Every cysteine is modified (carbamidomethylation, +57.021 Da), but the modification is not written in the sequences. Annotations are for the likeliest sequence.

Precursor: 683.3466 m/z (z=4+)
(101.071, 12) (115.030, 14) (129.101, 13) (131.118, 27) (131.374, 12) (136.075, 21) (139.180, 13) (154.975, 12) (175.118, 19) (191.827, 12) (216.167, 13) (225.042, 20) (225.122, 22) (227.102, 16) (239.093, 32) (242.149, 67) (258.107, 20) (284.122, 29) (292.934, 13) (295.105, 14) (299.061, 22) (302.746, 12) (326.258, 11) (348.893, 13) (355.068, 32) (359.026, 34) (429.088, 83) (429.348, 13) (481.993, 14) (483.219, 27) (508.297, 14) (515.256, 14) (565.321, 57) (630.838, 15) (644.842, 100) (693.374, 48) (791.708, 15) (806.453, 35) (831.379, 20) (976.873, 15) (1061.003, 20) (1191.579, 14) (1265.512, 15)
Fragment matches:
y(1) +R 175.118
y(4) +PVH 508.297
y(5) +G 565.321
y(6) +Q 693.374
y(7) +L 806.453
y(12)++ 644.842
b(2) +IQ 242.149
b(2)-NH3 225.122
AGE internal 258.107
PEG internal 284.122
PEGAQ internal 483.219
imm Q 101.071
Possible peptides:
#1 IQAGEIGEMK[+114.0429]DGVPEGAQLQGPVHR: 90%
Molecular formula: C115H188N36O39S | Monoisotopic mass: 2729.3555 Da | Error: +0.7 ppm | Intensity explained: 43% | Backbone bonds with an ion: 7 of 24 | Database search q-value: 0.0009 | Source protein: Y-box-binding protein 3 (YBX3, P16989) | Protein positions: 259-283 | Taxon: Homo sapiens | Observed mass: 2729.357 Da

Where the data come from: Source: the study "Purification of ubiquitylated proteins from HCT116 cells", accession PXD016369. The biological source of the sample is Homo sapiens. Recorded for this sample: strain: HCT116; material: cells; health: colon carcinoma; treatment: untreated; dose: 0 M; time: 0 min; extract: di-Gly peptide enrichment of TUBE-captured ubiquitylated proteins. Protease used: trypsin. The peptides were measured on Q Exactive.